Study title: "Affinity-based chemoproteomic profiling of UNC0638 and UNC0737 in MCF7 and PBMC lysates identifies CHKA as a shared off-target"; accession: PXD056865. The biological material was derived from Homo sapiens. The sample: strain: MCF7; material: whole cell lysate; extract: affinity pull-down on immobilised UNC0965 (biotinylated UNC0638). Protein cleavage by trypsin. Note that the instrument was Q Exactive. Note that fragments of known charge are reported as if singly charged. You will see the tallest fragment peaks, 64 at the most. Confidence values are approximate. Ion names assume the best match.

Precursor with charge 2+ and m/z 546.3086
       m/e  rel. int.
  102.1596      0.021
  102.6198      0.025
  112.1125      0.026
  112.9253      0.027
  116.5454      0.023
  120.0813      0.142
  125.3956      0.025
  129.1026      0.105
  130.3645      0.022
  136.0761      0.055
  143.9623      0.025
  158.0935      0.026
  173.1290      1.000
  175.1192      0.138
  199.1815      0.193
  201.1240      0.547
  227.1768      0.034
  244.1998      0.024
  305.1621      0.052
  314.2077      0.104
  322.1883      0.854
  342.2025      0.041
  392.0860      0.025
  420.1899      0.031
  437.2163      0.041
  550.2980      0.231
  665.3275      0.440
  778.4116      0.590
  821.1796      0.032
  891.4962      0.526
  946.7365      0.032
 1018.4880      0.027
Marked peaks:
120.0813	imm(F)
158.0935	y1-NH3
173.1290	a2
175.1192	y1
199.1815	internal LL-CO
201.1240	b2
227.1768	internal LL
305.1621	y2-NH3
314.2077	b3
322.1883	y2
342.2025	internal LLD
420.1899	y3-NH3
437.2163	y3
550.2980	y4
665.3275	y5
778.4116	y6
891.4962	y7
Putative IDs:
#1 SLLLDIDFR (prob. 99%)
Modified residues: none; Formula: C50H82N12O15; Error: +0.4 ppm; Observed mass: 1090.603 Da; Residues the ladder does not order: S1-L2